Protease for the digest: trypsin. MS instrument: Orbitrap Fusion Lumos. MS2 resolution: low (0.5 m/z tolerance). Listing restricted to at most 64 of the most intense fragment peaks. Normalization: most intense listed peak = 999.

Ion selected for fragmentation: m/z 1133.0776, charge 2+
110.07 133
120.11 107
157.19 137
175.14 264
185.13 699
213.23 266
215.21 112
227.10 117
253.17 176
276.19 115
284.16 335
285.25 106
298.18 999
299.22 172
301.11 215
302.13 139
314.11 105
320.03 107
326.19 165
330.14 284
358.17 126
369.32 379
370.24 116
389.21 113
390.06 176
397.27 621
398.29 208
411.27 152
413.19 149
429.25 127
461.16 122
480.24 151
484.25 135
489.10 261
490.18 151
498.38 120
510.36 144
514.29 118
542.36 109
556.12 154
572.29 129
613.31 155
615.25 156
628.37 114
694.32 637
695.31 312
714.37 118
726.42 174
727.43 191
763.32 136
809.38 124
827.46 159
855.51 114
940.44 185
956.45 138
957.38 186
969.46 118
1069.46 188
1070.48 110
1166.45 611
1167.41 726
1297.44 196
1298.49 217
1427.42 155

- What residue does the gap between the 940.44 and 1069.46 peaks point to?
  Here the gap is 129.02, a match for glutamate (E) with its residue mass of 129.04.

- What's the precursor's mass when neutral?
  Result 2264.141 Da; calc: (m/z − 1.00728) × 2.

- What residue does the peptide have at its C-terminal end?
  Arginine (R).

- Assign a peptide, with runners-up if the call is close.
  1. IALVLTDLEMPEMDGFTLTR	firm

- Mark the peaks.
  175.14 (y(1)), 276.19 (y(2)), 389.21 (y(3)), 694.32 (y(6)), 809.38 (y(7)), 940.44 (y(8)), 1069.46 (y(9)), 1166.45 (y(10)), 1297.44 (y(11)), 185.13 (b(2)), 298.18 (b(3)), 397.27 (b(4)), 510.36 (b(5)), 726.42 (b(7)), 157.19 (a(2)), 369.32 (a(4)), 120.11 (Imm-F), 398.29 (b(4) iso1), 695.31 (y(6) iso1), 1070.48 (y(9) iso1)

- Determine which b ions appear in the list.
  b2, b3, b4, b5 and b7.

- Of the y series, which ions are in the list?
  y1, y2, y3, y6, y7, y8, y9, y10 and y11.